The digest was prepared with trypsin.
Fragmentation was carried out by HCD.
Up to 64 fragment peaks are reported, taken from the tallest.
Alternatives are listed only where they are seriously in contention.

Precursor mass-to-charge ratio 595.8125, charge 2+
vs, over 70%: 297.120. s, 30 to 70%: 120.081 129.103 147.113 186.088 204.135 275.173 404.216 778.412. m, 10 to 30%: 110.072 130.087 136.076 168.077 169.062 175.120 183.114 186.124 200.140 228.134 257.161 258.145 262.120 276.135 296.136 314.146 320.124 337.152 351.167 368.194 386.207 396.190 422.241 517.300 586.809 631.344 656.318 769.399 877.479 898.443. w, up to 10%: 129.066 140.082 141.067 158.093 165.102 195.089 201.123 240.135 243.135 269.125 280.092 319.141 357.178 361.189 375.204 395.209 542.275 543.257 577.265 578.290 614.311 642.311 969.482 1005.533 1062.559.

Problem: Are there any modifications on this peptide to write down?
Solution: None.

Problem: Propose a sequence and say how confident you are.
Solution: QGQVFNIEAGK
Est. probability: 0.99
Alternatives: none found

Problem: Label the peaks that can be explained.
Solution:
297.12 b3-NH3
120.08 immonium F
778.41 y7
275.17 y3
129.10 y1-H2O
204.14 y2
147.11 y1
186.09 b2
404.22 y4
631.34 y6
586.81 precursor-H2O++
877.48 y8
168.08 b2-H2O
517.30 y5
656.32 b6-H2O
314.15 b3
262.12 internal-FN
169.06 b2-NH3
258.15 y3-NH3
130.09 y1-NH3
386.21 y4-H2O
396.19 b4-NH3
296.14 b3-H2O
186.12 y2-H2O
898.44 b8-H2O
228.13 internal-QV
257.16 y3-H2O
769.40 b7-H2O
200.14 internal-QV-CO
361.19 internal-VFN
395.21 b4-H2O
357.18 internal-NIE
129.07 internal-AG
375.20 internal-QVF
158.09 a2
1062.56 y10
614.31 y6-NH3
542.28 b5-H2O
243.14 internal-IE
543.26 b5-NH3
1005.53 y9
969.48 b9-H2O

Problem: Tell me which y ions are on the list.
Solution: y1, y2, y3, y4, y5, y6, y7, y8, y9 and y10.

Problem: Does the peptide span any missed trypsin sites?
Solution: The peptide contains none.

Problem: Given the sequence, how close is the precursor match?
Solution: Calc. m/z 595.8118, error +1.1 ppm.